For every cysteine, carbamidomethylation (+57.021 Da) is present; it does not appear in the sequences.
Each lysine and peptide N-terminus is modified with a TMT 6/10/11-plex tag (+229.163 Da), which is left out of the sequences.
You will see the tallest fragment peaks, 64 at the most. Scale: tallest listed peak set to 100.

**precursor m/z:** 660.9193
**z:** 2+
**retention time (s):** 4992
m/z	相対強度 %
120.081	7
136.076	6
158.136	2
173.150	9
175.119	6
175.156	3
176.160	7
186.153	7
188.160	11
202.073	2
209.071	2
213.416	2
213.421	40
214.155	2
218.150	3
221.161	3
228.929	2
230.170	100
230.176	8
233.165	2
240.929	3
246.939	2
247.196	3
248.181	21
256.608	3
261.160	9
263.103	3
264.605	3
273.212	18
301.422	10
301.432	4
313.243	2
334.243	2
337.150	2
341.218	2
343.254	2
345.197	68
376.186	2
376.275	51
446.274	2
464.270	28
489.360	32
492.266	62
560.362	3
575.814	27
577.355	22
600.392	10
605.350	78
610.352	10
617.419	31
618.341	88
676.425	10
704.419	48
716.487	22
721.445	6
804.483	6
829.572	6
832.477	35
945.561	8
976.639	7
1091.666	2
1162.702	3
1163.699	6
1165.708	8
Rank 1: DFLVQIK (0.99)
Mods: only the fixed ones | Elemental formula: C57[13C]8H107N11[15N]2O15 | Intensity explained: 65% | Bonds covered: 6 of 6 | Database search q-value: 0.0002 | Protein match: Exportin-1 (Xpo1, Q6P5F9)
Explained peaks: 120.081 -> Imm-F, 230.170 -> intact tag, 233.165 -> int. FL-CO, 261.160 -> int. FL, 341.218 -> int. LVQ, 345.197 -> b1, 376.275 -> y1, 464.270 -> a2, 489.360 -> y2, 492.266 -> b2, 577.355 -> a3, 600.392 -> y3-NH3, 605.350 -> b3, 617.419 -> y3, 676.425 -> a4, 704.419 -> b4, 716.487 -> y4, 804.483 -> a5, 829.572 -> y5, 832.477 -> b5, 945.561 -> b6, 976.639 -> y6

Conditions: Sampled organism(s): Mus musculus. Experimental condition: run type: fraction series; material: hippocampus; time: 12 months of age; extract: RIPA-insoluble fraction (8 M urea, 2% SDS); tmt mix: wild type and N40K transgenic; fraction: 25. Peptides were produced with trypsin as the protease. The instrument was Q Exactive HF, and the fragmentation method was HCD.